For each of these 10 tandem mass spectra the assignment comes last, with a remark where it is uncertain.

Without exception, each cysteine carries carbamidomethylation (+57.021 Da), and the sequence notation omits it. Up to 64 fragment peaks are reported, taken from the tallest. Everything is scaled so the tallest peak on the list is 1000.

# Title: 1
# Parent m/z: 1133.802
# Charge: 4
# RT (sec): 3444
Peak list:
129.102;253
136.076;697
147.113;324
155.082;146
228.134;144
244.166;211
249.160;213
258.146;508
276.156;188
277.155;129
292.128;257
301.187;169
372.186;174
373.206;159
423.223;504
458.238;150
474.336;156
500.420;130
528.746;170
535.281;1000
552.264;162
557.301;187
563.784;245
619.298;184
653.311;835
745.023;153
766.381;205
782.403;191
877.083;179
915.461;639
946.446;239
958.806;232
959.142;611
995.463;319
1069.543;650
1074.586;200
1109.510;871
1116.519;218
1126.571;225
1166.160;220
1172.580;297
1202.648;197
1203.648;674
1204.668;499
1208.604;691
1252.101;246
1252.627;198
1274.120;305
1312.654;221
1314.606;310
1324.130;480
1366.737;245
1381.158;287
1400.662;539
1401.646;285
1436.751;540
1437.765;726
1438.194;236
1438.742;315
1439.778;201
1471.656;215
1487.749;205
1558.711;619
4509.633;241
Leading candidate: SGINPFDSQEAKPYKNDPEILAMTNLVSAYQNNDITEFEK at M+1
Conf.: fairly high, 85%
Other contenders: none close
Chemical formula: C199H304N50O69S | Matched intensity: 38% | Observed mass: 4531.179 Da (M+1 peak) | Order not shown by the fragments: S1-I3, P5-D17, P18-L21, A22-T24, A29-Y30, N33-I35
Annotated peaks:
y1	147.113
y2	276.156
y3	423.223
y4	552.264
y5	653.311
y8	995.463
y9	1109.510
y10++	619.298
y12	1471.656
y13	1558.711
b3	258.146
b4	372.186
b17++	946.446
b21++	1172.580
b24++	1324.130
b25++	1381.158
b26+++	958.806
y1-H2O	129.102
Y immonium	136.076
b26+++ isotope	959.142

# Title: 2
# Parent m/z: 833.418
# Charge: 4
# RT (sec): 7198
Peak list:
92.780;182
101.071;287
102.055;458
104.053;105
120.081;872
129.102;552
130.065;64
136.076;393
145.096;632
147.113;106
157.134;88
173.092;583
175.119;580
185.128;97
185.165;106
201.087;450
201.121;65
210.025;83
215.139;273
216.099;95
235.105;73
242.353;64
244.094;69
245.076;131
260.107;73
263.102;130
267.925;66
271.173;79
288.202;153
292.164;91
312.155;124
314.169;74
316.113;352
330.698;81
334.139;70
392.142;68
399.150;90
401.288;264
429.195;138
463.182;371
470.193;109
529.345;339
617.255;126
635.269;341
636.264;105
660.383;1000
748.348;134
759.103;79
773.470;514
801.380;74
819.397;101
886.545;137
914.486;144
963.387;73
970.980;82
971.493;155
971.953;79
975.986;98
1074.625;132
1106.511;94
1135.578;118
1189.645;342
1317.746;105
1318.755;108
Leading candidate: TAFDEAIAELDTLNEESYKDSTLIMQLLR at M+1
Conf.: medium, 75%
Other contenders: TAFDEAIAELDTLN(+0.98)EESYKDSTLIMQLLR (very low, 15%)
Observed mass: 3329.643 Da (M+1 peak)
Annotated peaks under the best match:
y1	175.119
y2	288.202
y3	401.288
y4	529.345
y5	660.383
y5++	330.698
y6	773.470
y7	886.545
y9	1074.625
y10	1189.645
y11	1317.746
b2	173.092
b6	635.269
b7	748.348
b8	819.397
y2-NH3	271.173
b6-H2O	617.255
b8-H2O	801.380
a2	145.096
a3	292.164
int AI-CO	157.134
int AI	185.128
int EA	201.087
int TL	215.139
int NE-CO	216.099
int FD-CO	235.105
int NE	244.094
int DE	245.076
int MQ	260.107
int FD	263.102
int EAI	314.169
int DEA	316.113
int AFD	334.139
int FDE	392.142
int DEAI	429.195
int AFDE	463.182
Q immonium	101.071
E immonium	102.055
M immonium	104.053
F immonium	120.081
Y immonium	136.076
y11 isotope	1318.755

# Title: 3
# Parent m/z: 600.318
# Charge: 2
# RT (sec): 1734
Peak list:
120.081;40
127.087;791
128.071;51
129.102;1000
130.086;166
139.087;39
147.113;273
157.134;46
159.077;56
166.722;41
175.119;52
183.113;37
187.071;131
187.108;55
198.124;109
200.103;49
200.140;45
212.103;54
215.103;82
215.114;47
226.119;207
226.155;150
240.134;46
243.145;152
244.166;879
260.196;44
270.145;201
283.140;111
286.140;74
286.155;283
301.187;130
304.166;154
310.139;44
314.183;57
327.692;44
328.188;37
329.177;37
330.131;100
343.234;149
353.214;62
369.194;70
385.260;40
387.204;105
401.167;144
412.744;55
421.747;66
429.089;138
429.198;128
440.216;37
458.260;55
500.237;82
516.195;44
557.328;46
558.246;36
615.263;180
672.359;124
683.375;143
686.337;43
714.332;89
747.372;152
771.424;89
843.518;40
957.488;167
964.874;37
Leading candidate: (+43.01)-AKGEVDVDVPK
Conf.: high, 98%
Other contenders: none close
Chemical formula: C51H86N14O19 | Matched intensity: 49% | Observed mass: 1198.621 Da | Order not shown by the fragments: A1-K2, G3-E4
Annotated peaks:
y1	147.113
y2	244.166
y3	343.234
y4	458.260
y5	557.328
y6	672.359
y7	771.424
y9	957.488
b2	243.145
y1-H2O	129.102
y1-NH3	130.086
y2-H2O	226.155
b2-NH3	226.119
b3-NH3	283.140
int GEV	286.140
int DVD	330.131
int GEVD	401.167
int VDVD	429.198

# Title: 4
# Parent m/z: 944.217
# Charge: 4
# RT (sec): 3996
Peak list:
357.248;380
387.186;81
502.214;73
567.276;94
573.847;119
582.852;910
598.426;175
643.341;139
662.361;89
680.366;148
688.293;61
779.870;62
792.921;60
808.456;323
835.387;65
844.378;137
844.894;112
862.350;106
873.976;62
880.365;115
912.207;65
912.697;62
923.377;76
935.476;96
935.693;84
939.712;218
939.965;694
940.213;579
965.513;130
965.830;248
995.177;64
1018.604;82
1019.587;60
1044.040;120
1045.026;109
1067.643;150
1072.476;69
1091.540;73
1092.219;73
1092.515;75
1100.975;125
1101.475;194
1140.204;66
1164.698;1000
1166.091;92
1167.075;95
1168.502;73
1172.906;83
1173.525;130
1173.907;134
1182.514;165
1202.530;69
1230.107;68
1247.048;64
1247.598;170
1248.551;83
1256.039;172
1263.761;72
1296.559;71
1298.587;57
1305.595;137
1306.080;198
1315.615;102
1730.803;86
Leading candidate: EKEN(+0.98)GFSSPPQIKDEPEDDGYFVPPKEDIKPLK
Conf.: high, 99%
Other contenders: none close
Chemical formula: C170H257N39O58 | Matched intensity: 64% | Observed mass: 3772.839 Da | Order not shown by the fragments: E1-K2, G5-S8, P9-Q11, K13-D14, P16-D19, P25-D28, I29-K30, P31-K33
Annotated peaks:
y3	357.248
y5	598.426
y9	1067.643
y10	1164.698
y10++	582.852
y11	1263.761
y18++	1044.040
y21++	1230.107
y29+++	1091.540
y31+++	1172.906
b3	387.186
b4	502.214
b8	880.365
b11	1202.530
b12	1315.615
b14++	779.870
b19++	1072.476
b20++	1100.975
b21++	1182.514
b22++	1256.039
y10-H2O++	573.847
b6-H2O	688.293
b8-H2O	862.350
b12-NH3	1298.587
b15-H2O++	835.387
b22-H2O++	1247.048
b23-H2O++	1296.559
precursor-H2O++++	939.712
precursor-NH3++++	939.965
int PPKED	567.276
precursor-NH3++++ isotope	940.213
b20++ isotope	1101.475

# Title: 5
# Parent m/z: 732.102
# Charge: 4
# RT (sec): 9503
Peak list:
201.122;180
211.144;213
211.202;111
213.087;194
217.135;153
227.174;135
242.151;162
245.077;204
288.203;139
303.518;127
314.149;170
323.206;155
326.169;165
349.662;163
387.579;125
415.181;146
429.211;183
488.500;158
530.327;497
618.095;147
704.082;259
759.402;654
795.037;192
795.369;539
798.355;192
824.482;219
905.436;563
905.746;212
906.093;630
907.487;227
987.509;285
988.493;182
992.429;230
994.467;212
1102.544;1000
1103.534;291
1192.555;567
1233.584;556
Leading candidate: LPPSFPGNKDELMQHMDEVNDELIR at M+1
Conf.: medium, 70%
Other contenders: LPPSFPGN(+0.98)KDELMQHMDEVNDELIR (very low, 15%); LPPSFPGNKDELMQ(+0.98)HMDEVNDELIR (very low, 5%)
Observed mass: 2924.379 Da (M+1 peak)
Annotated peaks under the best match:
y2	288.203
y4	530.327
y6	759.402
y8	987.509
y9	1102.544
y10	1233.584
y20+++	795.037
y23+++	905.436
b2	211.144
int PPSF	429.211
y20+++ isotope	795.369

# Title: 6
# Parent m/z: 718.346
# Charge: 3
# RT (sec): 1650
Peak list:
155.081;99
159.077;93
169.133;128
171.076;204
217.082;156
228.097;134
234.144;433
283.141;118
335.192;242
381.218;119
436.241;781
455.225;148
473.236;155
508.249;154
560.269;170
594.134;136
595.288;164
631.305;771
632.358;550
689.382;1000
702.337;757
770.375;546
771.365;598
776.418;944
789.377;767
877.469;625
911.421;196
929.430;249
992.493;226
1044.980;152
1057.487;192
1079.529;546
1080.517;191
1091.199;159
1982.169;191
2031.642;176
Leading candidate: KGSEASAASR(+0.98)QSDTSGPVTTSK
Conf.: high, 99%
Other contenders: none close
Chemical formula: C85H145N27O38 | Matched intensity: 79% | Observed mass: 2152.016 Da | Order not shown by the fragments: K1-A5, R10-Q11, P17-V18, S21-K22
Annotated peaks:
y2	234.144
y3	335.192
y4	436.241
y6	632.358
y7	689.382
y8	776.418
y9	877.469
y10	992.493
y11	1079.529
b5	473.236
b6	560.269
b7	631.305
b8	702.337
b9	789.377
y12-H2O++	595.288
b5-H2O	455.225
b9-H2O	771.365
b10-NH3	929.430
b11-NH3	1057.487
int GP	155.081
int AS	159.077
int SE	217.082

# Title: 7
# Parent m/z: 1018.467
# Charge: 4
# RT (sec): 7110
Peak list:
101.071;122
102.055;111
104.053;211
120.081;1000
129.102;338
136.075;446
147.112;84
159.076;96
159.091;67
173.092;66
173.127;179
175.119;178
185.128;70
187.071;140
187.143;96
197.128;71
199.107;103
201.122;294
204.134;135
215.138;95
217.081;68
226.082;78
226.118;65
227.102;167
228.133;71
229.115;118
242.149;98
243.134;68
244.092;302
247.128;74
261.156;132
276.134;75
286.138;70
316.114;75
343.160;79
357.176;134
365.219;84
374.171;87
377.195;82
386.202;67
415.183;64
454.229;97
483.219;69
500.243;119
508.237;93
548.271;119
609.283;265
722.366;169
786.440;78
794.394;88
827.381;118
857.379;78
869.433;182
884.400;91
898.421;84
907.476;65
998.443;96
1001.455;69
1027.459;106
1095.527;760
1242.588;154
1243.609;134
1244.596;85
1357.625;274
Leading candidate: SLGQNPTEAELQDMINEVDADGNGTIDFPEFLTMMAR at M+1
Conf.: medium, 65%
Other contenders: SLGQNPTEAELQDMINEVDADGN(+0.98)GTIDFPEFLTMMAR (very low, 20%)
Observed mass: 4069.839 Da (M+1 peak)
Annotated peaks under the best match:
y1	175.119
y3	377.195
y4	508.237
y5	609.283
y6	722.366
y7	869.433
y9	1095.527
y9++	548.271
y10	1242.588
y11	1357.625
b2	201.122
b4	386.202
b5	500.243
b8	827.381
b9	898.421
b10	1027.459
b5-NH3	483.219
a2	173.127
int GT	159.076
int DA	187.071
int TI-CO	187.143
int TI-H2O	197.128
int PT	199.107
int TI	215.138
int PE	227.102
int IN	228.133
int EV	229.115
int LQ	242.149
int EL	243.134
int QD	244.092
int VDA	286.138
int NEV	343.160
int LQD	357.176
int FPE	374.171
int EVDA	415.183
Q immonium	101.071
E immonium	102.055
M immonium	104.053
F immonium	120.081

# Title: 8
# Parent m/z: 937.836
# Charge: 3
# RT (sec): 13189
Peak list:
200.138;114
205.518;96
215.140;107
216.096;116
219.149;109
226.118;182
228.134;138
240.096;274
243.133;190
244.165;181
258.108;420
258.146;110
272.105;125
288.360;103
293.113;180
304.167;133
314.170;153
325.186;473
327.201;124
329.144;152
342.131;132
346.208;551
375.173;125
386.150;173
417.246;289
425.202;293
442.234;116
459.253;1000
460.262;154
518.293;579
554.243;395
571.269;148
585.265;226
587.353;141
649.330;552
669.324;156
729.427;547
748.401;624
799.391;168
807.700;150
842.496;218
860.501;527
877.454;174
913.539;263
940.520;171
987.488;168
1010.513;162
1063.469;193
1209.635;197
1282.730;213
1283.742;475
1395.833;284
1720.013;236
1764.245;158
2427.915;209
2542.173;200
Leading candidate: MSASQLEALCPQVINAALALAAKPQSK at M+1
Conf.: fairly high, 90%
Other contenders: none close
Chemical formula: C121H208N34O38S2 | Matched intensity: 38% | Observed mass: 2810.486 Da (M+1 peak) | Order not shown by the fragments: M1-L9, P11-V13, N15-L18, P24-K27
Annotated peaks:
y4	459.253
y5	587.353
y7	729.427
y8	842.496
y9	913.539
y13	1282.730
y14	1395.833
y17	1720.013
y17++	860.501
y18++	940.520
y4-NH3	442.234
b3-H2O	272.105
int LEA	314.170
int PQV	325.186
int VIN	327.201
int CPQ	386.150
y13 isotope	1283.742

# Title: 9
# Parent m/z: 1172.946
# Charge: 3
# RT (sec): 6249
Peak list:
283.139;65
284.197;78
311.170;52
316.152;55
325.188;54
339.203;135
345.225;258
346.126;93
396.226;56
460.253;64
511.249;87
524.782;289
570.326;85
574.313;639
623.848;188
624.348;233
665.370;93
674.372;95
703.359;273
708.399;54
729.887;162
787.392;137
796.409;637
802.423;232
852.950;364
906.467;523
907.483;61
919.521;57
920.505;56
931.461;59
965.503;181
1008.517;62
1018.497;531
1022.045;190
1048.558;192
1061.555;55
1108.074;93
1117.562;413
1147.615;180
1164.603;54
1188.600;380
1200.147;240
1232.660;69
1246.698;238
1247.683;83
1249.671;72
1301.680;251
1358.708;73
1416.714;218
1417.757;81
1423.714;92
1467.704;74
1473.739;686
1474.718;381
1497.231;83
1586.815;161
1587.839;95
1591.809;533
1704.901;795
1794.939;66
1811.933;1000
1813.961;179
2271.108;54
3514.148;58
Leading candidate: GHSTRPLAVEVVTEDLPQLGDLAVSEVGWDGLR at M+1
Conf.: fairly high, 90%
Other contenders: none close
Chemical formula: C154H247N43O51 | Matched intensity: 85% | Observed mass: 3515.816 Da (M+1 peak) | Order not shown by the fragments: G1-V9, E14-D15, P17-Q18, G28-W29, G31-R33
Annotated peaks:
y3	345.225
y4	460.253
y6	703.359
y7	802.423
y8	931.461
y9	1018.497
y10	1117.562
y11	1188.600
y12	1301.680
y13	1416.714
y14	1473.739
y15	1586.815
y17	1811.933
y17++	906.467
b9	919.521
b10	1048.558
b10++	524.782
b11	1147.615
b11++	574.313
b12	1246.698
b12++	623.848
b13++	674.372
b15	1591.809
b15++	796.409
b16	1704.901
b16++	852.950
b18++	965.503
b19++	1022.045
b21++	1108.074
b22++	1164.603
b23++	1200.147
b24++	1249.671
b13-H2O++	665.370
b14-H2O++	729.887
b15-H2O++	787.392
int LAV	284.197
int VSE	316.152
int LPQ	339.203
int TED	346.126
int PQLG	396.226
int PQLGD	511.249
b12++ isotope	624.348

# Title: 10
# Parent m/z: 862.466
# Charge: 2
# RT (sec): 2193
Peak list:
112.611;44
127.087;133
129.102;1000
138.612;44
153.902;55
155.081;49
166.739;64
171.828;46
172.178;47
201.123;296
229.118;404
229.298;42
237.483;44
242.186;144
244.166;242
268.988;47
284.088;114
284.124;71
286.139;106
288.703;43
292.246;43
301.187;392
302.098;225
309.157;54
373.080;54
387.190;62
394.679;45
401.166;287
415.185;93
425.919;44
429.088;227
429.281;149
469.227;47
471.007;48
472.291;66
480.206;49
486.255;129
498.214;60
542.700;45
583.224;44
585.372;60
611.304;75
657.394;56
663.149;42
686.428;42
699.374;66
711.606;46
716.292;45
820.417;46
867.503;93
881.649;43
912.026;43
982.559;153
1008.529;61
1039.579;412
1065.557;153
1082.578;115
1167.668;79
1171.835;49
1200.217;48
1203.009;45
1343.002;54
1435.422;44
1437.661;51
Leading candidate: VEGDLK(+43.01)GPEVDLKGPK
Conf.: fairly high, 85%
Other contenders: (+43.01)-VEGDLKGPEVDLKGPK (very low, 5%); (+43.01)-VEGDLKGPEVDIKGPK (very low, 5%)
Chemical formula: C75H126N20O26 | Matched intensity: 56% | Observed mass: 1722.917 Da | Order not shown by the fragments: V1-E2, L5-K6, P8-V10, D11-L12, P15-K16
Annotated peaks under the best match:
y2	244.166
y3	301.187
y4	429.281
y6	657.394
y9	982.559
y10	1039.579
b2	229.118
b3	286.139
b4	401.166
y1-H2O	129.102
a2	201.123
int EGD-H2O	284.088
int GPE	284.124
int EGD	302.098
int EGDL	415.185

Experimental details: Taxon: Homo sapiens. Proteins were cut into peptides with trypsin. Fragmented using HCD.